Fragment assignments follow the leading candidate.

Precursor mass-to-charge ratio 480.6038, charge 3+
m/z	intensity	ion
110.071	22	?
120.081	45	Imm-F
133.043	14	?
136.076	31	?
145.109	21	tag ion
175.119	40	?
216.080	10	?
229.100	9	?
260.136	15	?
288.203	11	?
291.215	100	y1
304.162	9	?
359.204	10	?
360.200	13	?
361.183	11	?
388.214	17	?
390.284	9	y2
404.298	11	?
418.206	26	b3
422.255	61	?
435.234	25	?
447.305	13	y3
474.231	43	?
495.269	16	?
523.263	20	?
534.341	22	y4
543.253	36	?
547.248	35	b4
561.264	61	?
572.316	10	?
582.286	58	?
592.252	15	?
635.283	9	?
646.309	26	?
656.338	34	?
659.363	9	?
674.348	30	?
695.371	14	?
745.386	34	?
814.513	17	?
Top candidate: [iTRAQ4plex]-SADEVLFSGVK[iTRAQ4plex] - 99%
Modified residues: an iTRAQ 4-plex tag on the N-terminus and an iTRAQ 4-plex tag on K11 | Calculated monoisotopic mass: 1438.7911 Da | Mass error: -1.1 ppm | Matched intensity: 27% | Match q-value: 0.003 | Protein: Sorting nexin-5 (Snx5, Q9D8U8) | Location: 193-203 | Organism: Mus musculus | Neutral mass: 1438.790 Da

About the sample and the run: The sample was prepared from Mus musculus. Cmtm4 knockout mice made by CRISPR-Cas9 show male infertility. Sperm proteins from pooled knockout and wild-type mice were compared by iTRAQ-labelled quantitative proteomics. Experimental condition: material: sperm; itraq mix: Cmtm4 knockout and wild type. The sample was digested using trypsin. Instrument = Q Exactive.